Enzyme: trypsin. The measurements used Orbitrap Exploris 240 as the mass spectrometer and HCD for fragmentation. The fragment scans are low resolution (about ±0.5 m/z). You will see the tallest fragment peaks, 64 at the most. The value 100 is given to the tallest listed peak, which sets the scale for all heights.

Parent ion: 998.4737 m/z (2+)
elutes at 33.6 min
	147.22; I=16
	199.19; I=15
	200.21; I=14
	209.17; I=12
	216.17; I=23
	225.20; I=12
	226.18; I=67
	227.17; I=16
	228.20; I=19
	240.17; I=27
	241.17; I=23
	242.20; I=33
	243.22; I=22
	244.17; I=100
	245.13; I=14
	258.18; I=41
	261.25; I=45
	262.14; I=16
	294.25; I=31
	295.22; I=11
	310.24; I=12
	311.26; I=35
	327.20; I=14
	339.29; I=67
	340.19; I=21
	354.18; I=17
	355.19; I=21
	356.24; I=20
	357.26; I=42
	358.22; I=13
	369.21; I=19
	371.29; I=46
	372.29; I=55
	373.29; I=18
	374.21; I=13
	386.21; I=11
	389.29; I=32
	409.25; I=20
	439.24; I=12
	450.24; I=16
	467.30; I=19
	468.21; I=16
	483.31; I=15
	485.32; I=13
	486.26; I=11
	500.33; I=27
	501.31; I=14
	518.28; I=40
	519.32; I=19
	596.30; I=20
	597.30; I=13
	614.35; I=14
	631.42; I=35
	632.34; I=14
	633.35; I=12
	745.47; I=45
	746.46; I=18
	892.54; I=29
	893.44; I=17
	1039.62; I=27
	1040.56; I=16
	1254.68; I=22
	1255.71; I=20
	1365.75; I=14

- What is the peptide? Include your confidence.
  ENLQEQSQFFNLEQNK (prob. 0.99)

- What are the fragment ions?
  - y1, 147.22
- a2, 216.17
- b2-H2O, 226.18
- b2, 244.17
- y2, 261.25
- b3-H2O, 339.29
- b3, 357.26
- b3 isotope, 358.22
- y3-H2O, 371.29
- y3-NH3, 372.29
- y3-NH3 isotope, 373.29
- y3, 389.29
- b4-H2O, 467.30
- b4, 485.32
- y4-H2O, 500.33
- y4, 518.28
- y4 isotope, 519.32
- b5-H2O, 596.30
- b5, 614.35
- y5, 631.42
- y5 isotope, 632.34
- y6, 745.47
- y6 isotope, 746.46
- y7, 892.54
- y7 isotope, 893.44
- y8, 1039.62
- y8 isotope, 1040.56
- y10, 1254.68
- y10 isotope, 1255.71
- b11 or y11-NH3, 1365.75